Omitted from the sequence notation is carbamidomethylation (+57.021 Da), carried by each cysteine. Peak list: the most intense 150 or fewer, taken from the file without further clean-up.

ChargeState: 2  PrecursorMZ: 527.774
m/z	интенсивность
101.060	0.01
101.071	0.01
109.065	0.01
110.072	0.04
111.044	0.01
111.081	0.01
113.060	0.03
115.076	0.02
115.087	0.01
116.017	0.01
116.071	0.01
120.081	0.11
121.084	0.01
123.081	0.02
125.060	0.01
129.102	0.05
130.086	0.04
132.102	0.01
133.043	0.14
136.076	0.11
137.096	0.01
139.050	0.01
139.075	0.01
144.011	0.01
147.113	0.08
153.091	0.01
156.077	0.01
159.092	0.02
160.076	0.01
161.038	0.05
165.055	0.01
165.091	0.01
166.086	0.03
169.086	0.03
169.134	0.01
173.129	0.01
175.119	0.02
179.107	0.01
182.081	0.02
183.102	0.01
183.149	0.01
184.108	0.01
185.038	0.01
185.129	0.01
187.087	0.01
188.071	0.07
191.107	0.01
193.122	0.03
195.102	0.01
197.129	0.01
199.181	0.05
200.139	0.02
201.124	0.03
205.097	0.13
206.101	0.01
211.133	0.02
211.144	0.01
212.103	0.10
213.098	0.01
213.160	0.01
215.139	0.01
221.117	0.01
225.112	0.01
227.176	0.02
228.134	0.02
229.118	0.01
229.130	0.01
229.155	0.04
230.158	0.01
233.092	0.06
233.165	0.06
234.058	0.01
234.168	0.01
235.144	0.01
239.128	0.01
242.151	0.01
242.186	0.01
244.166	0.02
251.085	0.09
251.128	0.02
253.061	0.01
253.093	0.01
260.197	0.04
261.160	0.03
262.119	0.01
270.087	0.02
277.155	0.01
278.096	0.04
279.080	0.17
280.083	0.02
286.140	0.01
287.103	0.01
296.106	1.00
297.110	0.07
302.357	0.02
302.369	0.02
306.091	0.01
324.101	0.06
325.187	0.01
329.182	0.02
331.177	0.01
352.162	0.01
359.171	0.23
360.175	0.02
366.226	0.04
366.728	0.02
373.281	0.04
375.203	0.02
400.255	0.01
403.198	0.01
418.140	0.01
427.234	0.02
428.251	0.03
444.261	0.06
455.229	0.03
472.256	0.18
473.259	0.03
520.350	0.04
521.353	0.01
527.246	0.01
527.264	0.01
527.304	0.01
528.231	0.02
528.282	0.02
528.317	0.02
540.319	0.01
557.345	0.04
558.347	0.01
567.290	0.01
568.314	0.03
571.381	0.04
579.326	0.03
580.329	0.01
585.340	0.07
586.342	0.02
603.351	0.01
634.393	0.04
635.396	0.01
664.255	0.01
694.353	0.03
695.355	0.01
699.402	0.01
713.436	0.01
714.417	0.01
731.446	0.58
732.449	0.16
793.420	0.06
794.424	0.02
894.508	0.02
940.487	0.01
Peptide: CYPNFLLK [very strong]
Chemical formula: C50H75N11O12S | Calculated mass: 1053.5317 Da | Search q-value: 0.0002 | Source protein: Uncharacterized protein (Q9RDY7) | Residues: 494-501 | Organism: Legionella pneumophila | Order not shown by the fragments: none
What each peak is: y1 at 147.113 | y2 at 260.197 | y3 at 373.281 | y4 at 520.350 | y5 at 634.393 | y6 at 731.446 | y6(2+) at 366.226 | y7 at 894.508 | b2 at 324.101 | y1-H2O at 129.102 | y1-NH3 at 130.086 | y2-H2O at 242.186 | y6-NH3 at 714.417 | b2-H2O at 306.091 | b5-H2O at 664.255 | a1 at 133.043 | a2 at 296.106 | internal PN-CO at 184.108 | internal LL-CO at 199.181 | internal PN at 212.103 | internal LL at 227.176 | internal FL-CO at 233.165 | internal FL at 261.160 | internal NF at 262.119 | internal PNF at 359.171 | internal NFL at 375.203 | internal PNFL at 472.256 | internal PNFLL at 585.340 | immonium F at 120.081 | immonium Y at 136.076 | immonium F M+1 at 121.084 | internal FL-CO M+1 at 234.168 | a2 M+1 at 297.110 | internal PNF M+1 at 360.175 | y6(2+) M+1 at 366.728 | internal PNFL M+1 at 473.259 | y4 M+1 at 521.353 | internal PNFLL M+1 at 586.342 | y5 M+1 at 635.396 | y6 M+1 at 732.449

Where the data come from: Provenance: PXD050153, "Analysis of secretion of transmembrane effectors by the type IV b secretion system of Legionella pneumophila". The biological material was derived from Legionella pneumophila. Digested with trypsin. The peptide ions were fragmented by HCD; the mass spectrometer was Q Exactive.